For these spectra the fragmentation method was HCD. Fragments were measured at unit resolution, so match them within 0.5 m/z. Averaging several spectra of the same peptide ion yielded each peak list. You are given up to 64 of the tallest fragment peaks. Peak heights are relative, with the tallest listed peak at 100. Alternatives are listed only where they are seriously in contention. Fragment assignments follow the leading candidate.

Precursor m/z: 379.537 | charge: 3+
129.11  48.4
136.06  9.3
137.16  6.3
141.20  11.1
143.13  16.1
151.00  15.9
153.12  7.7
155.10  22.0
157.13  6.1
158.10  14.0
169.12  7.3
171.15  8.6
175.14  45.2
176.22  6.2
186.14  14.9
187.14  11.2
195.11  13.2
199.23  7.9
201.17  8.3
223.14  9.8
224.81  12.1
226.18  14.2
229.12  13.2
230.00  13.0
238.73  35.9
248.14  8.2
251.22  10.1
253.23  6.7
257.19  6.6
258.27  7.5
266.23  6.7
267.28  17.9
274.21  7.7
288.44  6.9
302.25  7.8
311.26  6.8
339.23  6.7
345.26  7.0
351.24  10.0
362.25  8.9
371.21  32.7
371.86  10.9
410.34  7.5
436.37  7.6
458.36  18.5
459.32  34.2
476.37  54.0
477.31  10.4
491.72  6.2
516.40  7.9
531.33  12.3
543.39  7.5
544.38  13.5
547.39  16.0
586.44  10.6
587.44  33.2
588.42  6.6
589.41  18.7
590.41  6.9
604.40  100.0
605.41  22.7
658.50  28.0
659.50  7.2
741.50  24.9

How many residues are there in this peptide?
12 residues in total.

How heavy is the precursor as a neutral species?
1135.589 Da, the result of (m/z minus 1.00728) times 3.

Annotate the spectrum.
y6 604.40
y4 476.37
y1 175.14
y4^2+ 238.73
y4-NH3 459.32
y7^2+ 371.21
y7 741.50
y6 isotope 605.41
b2 155.10
y4-H2O 458.36
b6^2+ 267.28
y5 547.39
y4 isotope 477.31
y3-NH3 362.25
y5^2+ 274.21

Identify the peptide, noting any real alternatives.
{"GPGALHGAPGFR": "99%"}

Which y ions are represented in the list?
y1, y4, y5, y6 and y7.

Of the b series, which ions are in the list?
b2 and b6.